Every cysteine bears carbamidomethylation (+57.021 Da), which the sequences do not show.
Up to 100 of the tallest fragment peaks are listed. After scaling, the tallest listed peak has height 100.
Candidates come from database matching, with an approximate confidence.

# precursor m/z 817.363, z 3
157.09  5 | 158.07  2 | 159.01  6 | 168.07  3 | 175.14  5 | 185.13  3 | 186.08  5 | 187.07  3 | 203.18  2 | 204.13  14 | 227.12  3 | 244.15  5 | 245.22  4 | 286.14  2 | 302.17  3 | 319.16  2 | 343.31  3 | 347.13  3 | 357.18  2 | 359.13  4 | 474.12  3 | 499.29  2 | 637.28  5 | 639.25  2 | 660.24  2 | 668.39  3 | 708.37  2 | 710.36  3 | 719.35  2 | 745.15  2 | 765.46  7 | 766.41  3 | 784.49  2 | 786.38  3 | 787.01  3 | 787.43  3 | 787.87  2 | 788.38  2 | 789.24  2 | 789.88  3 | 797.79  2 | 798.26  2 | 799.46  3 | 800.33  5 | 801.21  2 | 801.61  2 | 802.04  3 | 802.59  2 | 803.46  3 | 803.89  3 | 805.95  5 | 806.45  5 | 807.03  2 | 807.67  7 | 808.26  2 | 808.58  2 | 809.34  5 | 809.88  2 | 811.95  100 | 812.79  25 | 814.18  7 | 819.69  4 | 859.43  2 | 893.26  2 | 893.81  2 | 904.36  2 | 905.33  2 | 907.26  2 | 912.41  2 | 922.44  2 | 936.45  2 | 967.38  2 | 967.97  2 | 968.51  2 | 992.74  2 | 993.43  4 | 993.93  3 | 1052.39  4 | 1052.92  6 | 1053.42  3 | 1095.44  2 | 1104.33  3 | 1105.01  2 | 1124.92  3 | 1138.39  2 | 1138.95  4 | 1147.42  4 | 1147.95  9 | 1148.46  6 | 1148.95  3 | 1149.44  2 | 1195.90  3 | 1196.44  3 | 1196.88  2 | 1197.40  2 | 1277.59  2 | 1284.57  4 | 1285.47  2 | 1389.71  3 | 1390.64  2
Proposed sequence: RSGGGGGRFSSCGGGGGSFGAGGGFGSR
Probability correct: 0.99
Not ruled out: -
Molecular formula: C98H148N38O35S | Matched intensity: 7% | Bonds covered: 7 of 27 | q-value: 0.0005 | Taxon: Homo sapiens | Measured neutral mass: 2449.067 Da | Stretches of unproven order: S2-F9, S10-C12, G13-S18, F19-G20, G22-S27
What each peak is:
175.14,y1
637.28,y7
708.37,y8
809.88,y19^2
912.41,y10
1147.95,y27^2
1284.57,y16
1285.47,y16 iso1

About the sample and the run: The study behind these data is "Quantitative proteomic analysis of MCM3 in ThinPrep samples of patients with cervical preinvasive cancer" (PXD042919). Origin (species): Homo sapiens. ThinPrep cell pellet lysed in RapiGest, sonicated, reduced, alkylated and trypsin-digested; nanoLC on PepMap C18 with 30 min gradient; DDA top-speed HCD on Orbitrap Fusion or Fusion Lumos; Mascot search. Sample details: material: cervical cytology cells (ThinPrep liquid-based sample); method: Orbitrap Fusion Lumos, DDA. enzyme=trypsin. Expect fragment mass errors of up to 0.5 m/z.